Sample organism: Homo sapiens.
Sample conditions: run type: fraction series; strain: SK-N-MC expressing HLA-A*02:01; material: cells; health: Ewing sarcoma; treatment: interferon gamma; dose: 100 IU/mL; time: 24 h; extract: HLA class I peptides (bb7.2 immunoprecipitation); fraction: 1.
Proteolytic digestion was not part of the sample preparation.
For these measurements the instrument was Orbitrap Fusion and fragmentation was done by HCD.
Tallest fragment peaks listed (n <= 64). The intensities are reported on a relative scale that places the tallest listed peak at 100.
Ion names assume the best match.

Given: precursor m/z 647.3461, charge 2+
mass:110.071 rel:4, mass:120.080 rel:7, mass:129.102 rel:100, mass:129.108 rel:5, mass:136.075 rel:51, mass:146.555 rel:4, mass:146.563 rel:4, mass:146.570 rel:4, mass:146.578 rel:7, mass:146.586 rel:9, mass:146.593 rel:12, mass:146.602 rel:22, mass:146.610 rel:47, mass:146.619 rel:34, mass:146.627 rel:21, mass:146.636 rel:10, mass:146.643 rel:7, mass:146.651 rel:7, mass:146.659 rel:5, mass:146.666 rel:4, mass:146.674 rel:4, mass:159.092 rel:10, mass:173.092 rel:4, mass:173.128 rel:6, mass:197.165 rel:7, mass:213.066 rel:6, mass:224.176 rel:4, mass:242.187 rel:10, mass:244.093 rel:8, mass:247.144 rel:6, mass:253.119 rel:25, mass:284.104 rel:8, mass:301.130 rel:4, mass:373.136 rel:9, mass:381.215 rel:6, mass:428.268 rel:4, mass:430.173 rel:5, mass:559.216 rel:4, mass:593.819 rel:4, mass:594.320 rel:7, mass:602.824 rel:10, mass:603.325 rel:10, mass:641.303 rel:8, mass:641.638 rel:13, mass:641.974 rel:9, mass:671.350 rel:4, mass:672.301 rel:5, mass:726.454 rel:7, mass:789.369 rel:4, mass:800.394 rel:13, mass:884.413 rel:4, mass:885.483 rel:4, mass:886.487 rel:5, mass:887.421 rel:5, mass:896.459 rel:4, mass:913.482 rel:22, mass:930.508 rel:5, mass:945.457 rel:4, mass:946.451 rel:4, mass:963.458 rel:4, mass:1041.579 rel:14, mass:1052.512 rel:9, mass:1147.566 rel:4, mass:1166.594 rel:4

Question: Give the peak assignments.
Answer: 253.12 = y(2) | 381.22 = y(3) | 1052.51 = y(8) | 242.19 = b(2) | 428.27 = b(3) | 671.35 = b(5) | 800.39 = b(6) | 913.48 = b(7) | 1041.58 = b(8) | 602.82 = b(9)^2+ | 1147.57 = y(9)-H2O | 224.18 = b(2)-H2O | 896.46 = b(7)-NH3 | 593.82 = b(9)-H2O^2+ | 594.32 = b(9)-NH3^2+ | 885.48 = a(7) | 373.14 = internal NEE | 430.17 = internal WNE | 559.22 = internal WNEE | 136.08 = imm Y | 159.09 = imm W | 603.33 = b(9)^2+ isotope | 886.49 = a(7) isotope

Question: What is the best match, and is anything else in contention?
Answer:
1. KLWNEELKYA, probability 99%

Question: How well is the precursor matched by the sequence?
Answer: Theoretical m/z 647.3455; mass error +0.9 ppm.